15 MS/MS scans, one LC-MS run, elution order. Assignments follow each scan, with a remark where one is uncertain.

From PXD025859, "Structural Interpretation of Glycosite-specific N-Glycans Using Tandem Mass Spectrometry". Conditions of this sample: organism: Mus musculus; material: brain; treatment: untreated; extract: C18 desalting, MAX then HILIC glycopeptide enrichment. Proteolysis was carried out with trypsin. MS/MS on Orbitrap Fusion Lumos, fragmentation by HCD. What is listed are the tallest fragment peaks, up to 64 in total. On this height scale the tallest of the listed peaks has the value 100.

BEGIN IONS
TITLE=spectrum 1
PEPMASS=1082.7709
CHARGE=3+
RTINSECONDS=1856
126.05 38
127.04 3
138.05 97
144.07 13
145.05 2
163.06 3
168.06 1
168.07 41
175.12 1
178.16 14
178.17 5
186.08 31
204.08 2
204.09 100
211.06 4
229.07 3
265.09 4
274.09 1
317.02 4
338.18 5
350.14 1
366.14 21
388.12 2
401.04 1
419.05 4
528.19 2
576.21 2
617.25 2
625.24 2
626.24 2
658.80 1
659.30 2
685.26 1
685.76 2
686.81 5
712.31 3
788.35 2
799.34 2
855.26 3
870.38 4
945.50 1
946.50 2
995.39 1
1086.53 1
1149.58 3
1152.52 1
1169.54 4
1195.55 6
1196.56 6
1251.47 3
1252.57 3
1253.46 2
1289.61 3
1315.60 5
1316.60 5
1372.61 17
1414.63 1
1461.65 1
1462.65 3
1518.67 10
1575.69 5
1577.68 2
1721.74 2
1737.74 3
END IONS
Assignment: KN[Glycan:HexNAc5Hex6Fuc1]ASNMEYR
P(correct): 90%
Alternatives: none in contention
Precursor mass error: +3.4 ppm; Bond coverage: 5 of 8; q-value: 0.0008; Order taken from the database: K1-N2, N5-E7
Explained peaks: 138.05 = ox HexNAc fragment, 144.07 = ox HexNAc fragment, 168.07 = ox HexNAc-2H2O, 175.12 = y1, 186.08 = ox HexNAc-H2O, 204.09 = ox HexNAc, 338.18 = y2, 366.14 = ox HexHexNAc, 528.19 = ox Hex2HexNAc, 712.31 = y5, 799.34 = y6, 870.38 = y7, 1315.60 = Y1, 1316.60 = Y1 13C, 1461.65 = Y1+Fuc, 1518.67 = Y2

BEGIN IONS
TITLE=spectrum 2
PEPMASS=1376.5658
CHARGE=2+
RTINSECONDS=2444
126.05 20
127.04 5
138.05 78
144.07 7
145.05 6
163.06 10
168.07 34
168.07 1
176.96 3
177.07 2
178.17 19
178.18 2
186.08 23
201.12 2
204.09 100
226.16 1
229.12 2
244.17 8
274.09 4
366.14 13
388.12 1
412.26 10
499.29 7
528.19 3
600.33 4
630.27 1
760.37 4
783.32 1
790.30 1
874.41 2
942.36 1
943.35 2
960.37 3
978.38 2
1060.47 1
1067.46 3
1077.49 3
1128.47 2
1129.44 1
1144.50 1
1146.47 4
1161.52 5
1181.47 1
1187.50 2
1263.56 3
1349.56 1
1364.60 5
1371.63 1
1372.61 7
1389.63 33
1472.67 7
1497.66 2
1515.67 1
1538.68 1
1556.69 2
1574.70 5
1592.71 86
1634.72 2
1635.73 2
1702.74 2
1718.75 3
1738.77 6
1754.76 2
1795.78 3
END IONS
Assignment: VETGEN[Glycan:HexNAc2Hex5Fuc1]C[Carbamidomethyl]TSPAPK
P(correct): 90%
Alternatives: none in contention
Precursor mass error: +4.4 ppm; Bond coverage: 8 of 12; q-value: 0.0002; Protein's organism: Mus musculus; Order taken from the database: V1-E2, G4-E5, P10-A11, P12-K13
Explained peaks: 138.05 = ox HexNAc fragment, 144.07 = ox HexNAc fragment, 168.07 = ox HexNAc-2H2O, 186.08 = ox HexNAc-H2O, 201.12 = a2, 204.09 = ox HexNAc, 226.16 = y2-H2O, 229.12 = b2, 244.17 = y2, 366.14 = ox HexHexNAc, 412.26 = y4, 499.29 = y5, 528.19 = ox Hex2HexNAc, 600.33 = y6, 630.27 = b6, 760.37 = y7, 790.30 = b7, 874.41 = y8, 960.37 = b9-H2O, 978.38 = b9, 1060.47 = y10, 1128.47 = b11-H2O, 1129.44 = b11-NH3, 1144.50 = y11-NH3, 1146.47 = b11, 1161.52 = y11, 1389.63 = Y0, 1592.71 = Y1, 1738.77 = Y1+Fuc, 1795.78 = Y2

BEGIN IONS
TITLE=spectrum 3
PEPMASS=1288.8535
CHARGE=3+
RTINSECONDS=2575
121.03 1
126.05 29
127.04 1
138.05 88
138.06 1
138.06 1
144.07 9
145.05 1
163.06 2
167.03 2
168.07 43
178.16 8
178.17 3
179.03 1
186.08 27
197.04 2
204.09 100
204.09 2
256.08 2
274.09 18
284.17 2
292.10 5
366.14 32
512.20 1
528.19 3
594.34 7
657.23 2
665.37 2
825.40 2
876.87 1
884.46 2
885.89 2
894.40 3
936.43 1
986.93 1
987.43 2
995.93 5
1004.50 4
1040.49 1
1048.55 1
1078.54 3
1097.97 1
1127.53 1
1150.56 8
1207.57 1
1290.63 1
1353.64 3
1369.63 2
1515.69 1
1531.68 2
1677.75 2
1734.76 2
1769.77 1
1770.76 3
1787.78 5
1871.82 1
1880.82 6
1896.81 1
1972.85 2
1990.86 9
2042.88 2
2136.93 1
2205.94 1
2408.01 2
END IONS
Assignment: EIC[Carbamidomethyl]SGNSSQC[Carbamidomethyl]APNVHK plus an N-glycan near 2077 Da; its composition is open
P(correct): 90%
Alternatives: none in contention
Explained peaks: 138.05 = ox HexNAc fragment, 144.07 = ox HexNAc fragment, 168.07 = ox HexNAc-2H2O, 186.08 = ox HexNAc-H2O, 204.09 = ox HexNAc, 284.17 = y2, 366.14 = ox HexHexNAc, 512.20 = ox HexHexNAcFuc, 528.19 = ox Hex2HexNAc, 594.34 = y5, 665.37 = y6, 825.40 = y7, 894.40 = Y0++, 995.93 = Y1++, 1040.49 = y9, 1127.53 = y10, 1787.78 = Y0, 1990.86 = Y1, 2136.93 = Y1+Fuc

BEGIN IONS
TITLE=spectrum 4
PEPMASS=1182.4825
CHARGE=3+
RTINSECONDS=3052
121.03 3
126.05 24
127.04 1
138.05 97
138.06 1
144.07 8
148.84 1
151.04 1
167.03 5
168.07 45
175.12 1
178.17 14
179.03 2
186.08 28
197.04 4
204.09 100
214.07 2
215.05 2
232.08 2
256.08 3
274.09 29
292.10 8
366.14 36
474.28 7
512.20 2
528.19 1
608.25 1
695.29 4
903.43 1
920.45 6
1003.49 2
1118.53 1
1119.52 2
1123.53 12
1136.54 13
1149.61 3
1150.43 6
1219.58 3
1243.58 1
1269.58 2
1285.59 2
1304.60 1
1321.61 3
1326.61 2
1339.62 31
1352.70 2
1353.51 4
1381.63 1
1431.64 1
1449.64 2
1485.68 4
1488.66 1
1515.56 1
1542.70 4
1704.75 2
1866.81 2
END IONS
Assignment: ITNISSDDSGK plus an N-glycan near 2409 Da; its composition is open
P(correct): 90%
Alternatives: none in contention
Explained peaks: 138.05 = ox HexNAc fragment, 144.07 = ox HexNAc fragment, 168.07 = ox HexNAc-2H2O, 186.08 = ox HexNAc-H2O, 204.09 = ox HexNAc, 274.09 = ox NeuAc-H2O, 292.10 = ox NeuAc, 366.14 = ox HexHexNAc, 512.20 = ox HexHexNAcFuc, 528.19 = ox Hex2HexNAc, 608.25 = y6, 695.29 = y7, 1136.54 = Y0, 1339.62 = Y1, 1485.68 = Y1+Fuc, 1542.70 = Y2, 1704.75 = Y3, 1866.81 = Y4

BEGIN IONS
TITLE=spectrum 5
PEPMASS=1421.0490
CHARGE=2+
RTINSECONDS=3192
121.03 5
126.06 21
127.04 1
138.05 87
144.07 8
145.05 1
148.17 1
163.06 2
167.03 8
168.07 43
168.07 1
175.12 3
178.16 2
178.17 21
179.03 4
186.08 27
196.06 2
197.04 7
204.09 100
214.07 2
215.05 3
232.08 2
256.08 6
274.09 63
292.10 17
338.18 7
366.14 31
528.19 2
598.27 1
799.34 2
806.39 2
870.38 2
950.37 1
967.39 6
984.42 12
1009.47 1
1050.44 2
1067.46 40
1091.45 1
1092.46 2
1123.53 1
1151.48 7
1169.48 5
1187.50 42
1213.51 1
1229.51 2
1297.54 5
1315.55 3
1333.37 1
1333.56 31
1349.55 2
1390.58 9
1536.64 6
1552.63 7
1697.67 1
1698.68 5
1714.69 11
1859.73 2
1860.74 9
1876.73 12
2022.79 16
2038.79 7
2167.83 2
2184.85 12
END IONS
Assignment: N[Glycan:HexNAc3Hex5Fuc1NeuAc1]ASNMEYR
P(correct): 90%
Alternatives: none in contention
Precursor mass error: +5.2 ppm; Bond coverage: 5 of 7; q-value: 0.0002; Order taken from the database: S3-N4, M5-E6
Explained peaks: 138.05 = ox HexNAc fragment, 144.07 = ox HexNAc fragment, 168.07 = ox HexNAc-2H2O, 175.12 = y1, 186.08 = ox HexNAc-H2O, 204.09 = ox HexNAc, 274.09 = ox NeuAc-H2O, 292.10 = ox NeuAc, 338.18 = y2, 366.14 = ox HexHexNAc, 528.19 = ox Hex2HexNAc, 598.27 = y4, 799.34 = y6, 870.38 = y7, 984.42 = Y0, 1187.50 = Y1, 1333.56 = Y1+Fuc, 1390.58 = Y2, 1536.64 = Y2+Fuc, 1552.63 = Y3, 1714.69 = Y4, 1876.73 = Y5

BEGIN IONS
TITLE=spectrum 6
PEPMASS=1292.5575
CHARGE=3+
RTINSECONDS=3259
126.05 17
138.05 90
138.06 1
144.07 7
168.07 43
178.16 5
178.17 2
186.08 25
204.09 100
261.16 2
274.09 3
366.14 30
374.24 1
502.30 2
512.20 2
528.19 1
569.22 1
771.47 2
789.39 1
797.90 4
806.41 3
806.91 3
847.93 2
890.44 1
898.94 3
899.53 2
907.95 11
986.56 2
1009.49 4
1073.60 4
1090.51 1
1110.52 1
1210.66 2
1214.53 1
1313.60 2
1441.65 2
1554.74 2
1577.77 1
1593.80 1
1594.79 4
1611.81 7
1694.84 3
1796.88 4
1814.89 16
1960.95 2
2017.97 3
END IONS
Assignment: EASNHSSGAGLVQINK with an N-glycan of about 2264 Da, composition not settled
P(correct): 90%
Alternatives: none in contention
Explained peaks: 138.05 = ox HexNAc fragment, 144.07 = ox HexNAc fragment, 168.07 = ox HexNAc-2H2O, 186.08 = ox HexNAc-H2O, 204.09 = ox HexNAc, 261.16 = y2, 366.14 = ox HexHexNAc, 374.24 = y3, 502.30 = y4, 512.20 = ox HexHexNAcFuc, 528.19 = ox Hex2HexNAc, 771.47 = y7, 806.41 = Y0++, 806.91 = Y0++ 13C, 899.53 = y9, 907.95 = Y1++, 986.56 = y10, 1009.49 = Y2++, 1073.60 = y11, 1090.51 = Y3++, 1110.52 = b12, 1210.66 = y12, 1611.81 = Y0, 1814.89 = Y1, 1960.95 = Y1+Fuc, 2017.97 = Y2

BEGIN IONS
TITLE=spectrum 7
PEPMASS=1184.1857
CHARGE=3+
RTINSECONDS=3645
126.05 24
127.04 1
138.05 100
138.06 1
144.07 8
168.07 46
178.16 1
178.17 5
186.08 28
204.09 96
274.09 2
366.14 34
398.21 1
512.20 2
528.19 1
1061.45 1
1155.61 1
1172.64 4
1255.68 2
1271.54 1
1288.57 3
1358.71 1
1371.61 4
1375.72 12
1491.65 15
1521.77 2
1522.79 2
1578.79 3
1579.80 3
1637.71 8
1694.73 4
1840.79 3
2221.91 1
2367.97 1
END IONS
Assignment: no confident match

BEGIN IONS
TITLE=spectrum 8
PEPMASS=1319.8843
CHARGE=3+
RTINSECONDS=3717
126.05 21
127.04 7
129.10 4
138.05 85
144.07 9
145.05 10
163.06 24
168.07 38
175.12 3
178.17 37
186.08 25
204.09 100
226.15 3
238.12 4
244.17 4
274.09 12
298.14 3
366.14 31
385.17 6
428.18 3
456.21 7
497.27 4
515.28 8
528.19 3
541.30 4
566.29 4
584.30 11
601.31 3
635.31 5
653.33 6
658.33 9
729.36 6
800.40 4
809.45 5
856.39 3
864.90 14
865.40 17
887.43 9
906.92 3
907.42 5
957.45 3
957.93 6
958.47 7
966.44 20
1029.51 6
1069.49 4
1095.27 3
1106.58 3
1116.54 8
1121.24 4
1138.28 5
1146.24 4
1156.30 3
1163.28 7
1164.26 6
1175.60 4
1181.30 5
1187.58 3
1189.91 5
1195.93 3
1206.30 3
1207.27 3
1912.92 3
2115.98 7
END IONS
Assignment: ALPGGTDN[Glycan:HexNAc4Hex4NeuAc2]ASAASAAGGSGPQR with an M+2 precursor
P(correct): 90%
Alternatives: none in contention
Bond coverage: 12 of 21; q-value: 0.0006; Protein's organism: Mus musculus; Order taken from the database: A1-L2, P3-T6, D7-N8, G17-Q21
Explained peaks: 138.05 = ox HexNAc fragment, 144.07 = ox HexNAc fragment, 168.07 = ox HexNAc-2H2O, 175.12 = y1, 186.08 = ox HexNAc-H2O, 204.09 = ox HexNAc, 274.09 = ox NeuAc-H2O, 366.14 = ox HexHexNAc, 428.18 = internal-PGGTD, 497.27 = b6, 528.19 = ox Hex2HexNAc, 601.31 = y6, 658.33 = y7, 729.36 = y8, 800.40 = y9, 856.39 = y20-NH3++, 864.90 = y20++, 865.40 = y20++ 13C, 887.43 = y10, 958.47 = y11, 1029.51 = y12, 1116.54 = y13, 1187.58 = y14, 1912.92 = Y0, 2115.98 = Y1

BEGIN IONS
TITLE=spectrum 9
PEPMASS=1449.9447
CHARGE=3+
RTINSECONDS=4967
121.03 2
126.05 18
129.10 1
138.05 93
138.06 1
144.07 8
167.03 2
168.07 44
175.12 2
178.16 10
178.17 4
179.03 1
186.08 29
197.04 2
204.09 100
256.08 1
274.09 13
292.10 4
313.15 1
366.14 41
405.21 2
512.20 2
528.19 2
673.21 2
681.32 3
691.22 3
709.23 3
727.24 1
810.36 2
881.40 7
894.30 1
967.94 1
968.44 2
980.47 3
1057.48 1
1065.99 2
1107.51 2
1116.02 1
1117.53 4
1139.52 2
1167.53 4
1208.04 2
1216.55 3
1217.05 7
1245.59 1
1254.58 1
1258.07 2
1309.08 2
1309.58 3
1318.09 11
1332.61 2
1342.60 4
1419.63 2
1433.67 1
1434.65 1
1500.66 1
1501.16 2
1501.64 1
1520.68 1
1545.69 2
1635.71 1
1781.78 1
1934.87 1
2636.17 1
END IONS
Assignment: SDVPNTSPNSTSQHVAEFETER carrying about 1915 Da of N-glycan of unsettled composition, taking the precursor as the M+1 isotope peak
P(correct): 90%
Alternatives: none in contention
Explained peaks: 138.05 = ox HexNAc fragment, 144.07 = ox HexNAc fragment, 168.07 = ox HexNAc-2H2O, 175.12 = y1, 186.08 = ox HexNAc-H2O, 204.09 = ox HexNAc, 313.15 = internal-PNT, 366.14 = ox HexHexNAc, 405.21 = y3, 512.20 = ox HexHexNAcFuc, 528.19 = ox Hex2HexNAc, 681.32 = y5, 810.36 = y6, 881.40 = y7, 980.47 = y8, 1057.48 = y19-NH3++, 1065.99 = y19++, 1117.53 = y9, 1216.55 = Y0++, 1217.05 = Y0++ 13C, 1245.59 = y10, 1318.09 = Y1++, 1332.61 = y11, 1419.63 = Y2++, 1433.67 = y12, 1500.66 = Y3++, 1501.16 = Y3++ 13C

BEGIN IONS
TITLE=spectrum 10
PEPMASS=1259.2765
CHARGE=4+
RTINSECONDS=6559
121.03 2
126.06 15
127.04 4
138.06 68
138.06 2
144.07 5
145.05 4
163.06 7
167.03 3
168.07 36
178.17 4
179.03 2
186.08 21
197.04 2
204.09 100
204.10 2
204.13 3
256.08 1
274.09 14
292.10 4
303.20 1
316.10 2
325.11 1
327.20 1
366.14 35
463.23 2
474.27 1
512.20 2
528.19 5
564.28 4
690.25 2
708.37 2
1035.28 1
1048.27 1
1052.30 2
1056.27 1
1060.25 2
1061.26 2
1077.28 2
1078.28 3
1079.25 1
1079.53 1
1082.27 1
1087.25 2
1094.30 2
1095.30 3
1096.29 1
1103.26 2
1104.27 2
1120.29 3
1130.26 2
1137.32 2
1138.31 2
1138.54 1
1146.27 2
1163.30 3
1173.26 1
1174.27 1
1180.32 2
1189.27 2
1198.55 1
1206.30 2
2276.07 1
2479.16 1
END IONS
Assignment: none found

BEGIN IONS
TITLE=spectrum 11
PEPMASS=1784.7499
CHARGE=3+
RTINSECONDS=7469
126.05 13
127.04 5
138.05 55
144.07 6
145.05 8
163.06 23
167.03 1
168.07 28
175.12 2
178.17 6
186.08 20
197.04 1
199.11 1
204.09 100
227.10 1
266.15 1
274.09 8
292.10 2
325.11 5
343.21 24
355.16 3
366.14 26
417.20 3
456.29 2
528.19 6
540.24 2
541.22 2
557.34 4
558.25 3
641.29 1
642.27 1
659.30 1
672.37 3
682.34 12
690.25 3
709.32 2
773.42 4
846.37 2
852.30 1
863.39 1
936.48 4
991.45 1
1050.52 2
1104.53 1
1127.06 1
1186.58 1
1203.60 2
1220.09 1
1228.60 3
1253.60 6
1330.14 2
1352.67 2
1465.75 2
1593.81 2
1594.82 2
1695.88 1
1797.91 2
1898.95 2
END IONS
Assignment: no reliable match

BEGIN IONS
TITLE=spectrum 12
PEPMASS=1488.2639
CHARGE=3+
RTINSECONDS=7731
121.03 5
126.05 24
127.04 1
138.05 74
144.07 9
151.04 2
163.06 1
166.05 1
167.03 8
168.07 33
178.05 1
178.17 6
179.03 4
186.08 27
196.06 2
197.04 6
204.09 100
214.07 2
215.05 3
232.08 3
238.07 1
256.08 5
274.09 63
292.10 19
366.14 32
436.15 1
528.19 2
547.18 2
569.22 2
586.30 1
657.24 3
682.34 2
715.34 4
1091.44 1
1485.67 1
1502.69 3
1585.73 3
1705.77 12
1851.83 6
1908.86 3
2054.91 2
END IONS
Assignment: LLN[Glycan:HexNAc7Hex5Fuc1NeuAc2]ATC[Carbamidomethyl]DEYFTR
P(correct): 90%
Alternatives: none in contention
Precursor mass error: +3.2 ppm; Bond coverage: 3 of 11; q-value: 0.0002; Protein's organism: Mus musculus; Order taken from the database: L1-A4, T5-D7, Y9-R12
Explained peaks: 138.05 = ox HexNAc fragment, 144.07 = ox HexNAc fragment, 168.07 = ox HexNAc-2H2O, 186.08 = ox HexNAc-H2O, 204.09 = ox HexNAc, 274.09 = ox NeuAc-H2O, 292.10 = ox NeuAc, 366.14 = ox HexHexNAc, 528.19 = ox Hex2HexNAc, 586.30 = y4, 657.24 = ox HexHexNAcNeuAc, 715.34 = y5, 1091.44 = y8, 1502.69 = Y0, 1705.77 = Y1, 1851.83 = Y1+Fuc, 1908.86 = Y2, 2054.91 = Y2+Fuc

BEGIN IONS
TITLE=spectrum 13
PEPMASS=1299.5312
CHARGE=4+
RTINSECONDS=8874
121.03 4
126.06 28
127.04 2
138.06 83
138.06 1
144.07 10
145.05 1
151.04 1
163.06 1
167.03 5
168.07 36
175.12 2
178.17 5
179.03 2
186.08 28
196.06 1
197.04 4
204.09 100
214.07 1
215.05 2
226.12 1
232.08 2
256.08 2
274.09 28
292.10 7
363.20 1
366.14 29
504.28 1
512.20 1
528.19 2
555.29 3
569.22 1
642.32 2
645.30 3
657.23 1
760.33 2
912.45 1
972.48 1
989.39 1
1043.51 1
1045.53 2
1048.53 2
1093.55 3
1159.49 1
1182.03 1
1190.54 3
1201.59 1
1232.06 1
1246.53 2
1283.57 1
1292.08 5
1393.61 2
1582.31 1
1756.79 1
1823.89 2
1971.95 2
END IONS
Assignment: FKLDWLGNC[Carbamidomethyl]SGLNDDSYGYR carrying about 2815 Da of N-glycan of unsettled composition
P(correct): 90%
Alternatives: none in contention
Explained peaks: 138.06 = ox HexNAc fragment, 144.07 = ox HexNAc fragment, 168.07 = ox HexNAc-2H2O, 175.12 = y1, 186.08 = ox HexNAc-H2O, 204.09 = ox HexNAc, 274.09 = ox NeuAc-H2O, 292.10 = ox NeuAc, 366.14 = ox HexHexNAc, 504.28 = b4, 512.20 = ox HexHexNAcFuc, 528.19 = ox Hex2HexNAc, 645.30 = y5, 657.23 = ox HexHexNAcNeuAc, 760.33 = y6, 989.39 = y8, 1159.49 = y10, 1190.54 = Y0++, 1246.53 = y11, 1292.08 = Y1++, 1393.61 = Y2++

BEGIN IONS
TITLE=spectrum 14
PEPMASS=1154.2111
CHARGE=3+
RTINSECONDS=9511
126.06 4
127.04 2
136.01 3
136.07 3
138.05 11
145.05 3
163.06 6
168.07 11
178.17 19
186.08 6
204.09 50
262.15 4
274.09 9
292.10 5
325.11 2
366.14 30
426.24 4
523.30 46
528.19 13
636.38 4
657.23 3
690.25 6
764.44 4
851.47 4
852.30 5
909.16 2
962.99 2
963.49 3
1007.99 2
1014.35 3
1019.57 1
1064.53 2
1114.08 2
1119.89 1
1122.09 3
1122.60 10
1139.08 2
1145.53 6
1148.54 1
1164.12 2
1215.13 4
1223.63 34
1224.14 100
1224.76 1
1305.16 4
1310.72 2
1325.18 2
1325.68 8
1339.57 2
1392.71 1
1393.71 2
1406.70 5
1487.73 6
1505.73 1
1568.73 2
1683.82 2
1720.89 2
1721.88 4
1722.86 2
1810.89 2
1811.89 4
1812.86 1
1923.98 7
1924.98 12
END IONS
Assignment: IGPGEPLELLC[Carbamidomethyl]NVSGALPPPGR, glycosylated (about 1216 Da of glycan, composition uncertain), taking the precursor as the M+1 isotope peak
P(correct): 90%
Alternatives: none in contention
Explained peaks: 138.05 = ox HexNAc fragment, 168.07 = ox HexNAc-2H2O, 186.08 = ox HexNAc-H2O, 204.09 = ox HexNAc, 262.15 = y5++, 366.14 = ox HexHexNAc, 426.24 = y4, 523.30 = y5, 528.19 = ox Hex2HexNAc, 636.38 = y6, 764.44 = y8, 851.47 = y9, 1019.57 = b10, 1122.09 = Y0++, 1223.63 = Y1++, 1325.18 = Y2++, 1392.71 = b13, 1393.71 = b13 13C, 1720.89 = b17, 1721.88 = b17 13C

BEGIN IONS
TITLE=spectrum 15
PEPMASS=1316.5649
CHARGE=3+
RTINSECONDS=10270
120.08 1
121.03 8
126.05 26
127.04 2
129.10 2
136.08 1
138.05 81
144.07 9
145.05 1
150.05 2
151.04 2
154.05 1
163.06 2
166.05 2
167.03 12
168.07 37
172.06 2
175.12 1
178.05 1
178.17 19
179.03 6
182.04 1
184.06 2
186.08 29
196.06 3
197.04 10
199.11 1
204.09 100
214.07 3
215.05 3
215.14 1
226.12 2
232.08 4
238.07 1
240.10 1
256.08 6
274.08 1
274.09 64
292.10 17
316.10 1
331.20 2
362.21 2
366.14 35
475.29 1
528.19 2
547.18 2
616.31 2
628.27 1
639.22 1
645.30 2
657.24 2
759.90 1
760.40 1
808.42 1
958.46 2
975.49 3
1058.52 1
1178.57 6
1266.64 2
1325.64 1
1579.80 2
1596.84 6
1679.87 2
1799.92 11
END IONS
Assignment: TLFLFPNQTGFPSK with an N-glycan of about 2351 Da, composition not settled
P(correct): 90%
Alternatives: none in contention
Explained peaks: 120.08 = immonium F, 129.10 = y1-H2O, 138.05 = ox HexNAc fragment, 144.07 = ox HexNAc fragment, 168.07 = ox HexNAc-2H2O, 186.08 = ox HexNAc-H2O, 204.09 = ox HexNAc, 215.14 = b2, 274.09 = ox NeuAc-H2O, 292.10 = ox NeuAc, 331.20 = y3, 362.21 = b3, 366.14 = ox HexHexNAc, 475.29 = b4, 528.19 = ox Hex2HexNAc, 645.30 = internal-PNQTGF, 657.24 = ox HexHexNAcNeuAc, 958.46 = y9-NH3, 975.49 = y9, 1596.84 = Y0, 1799.92 = Y1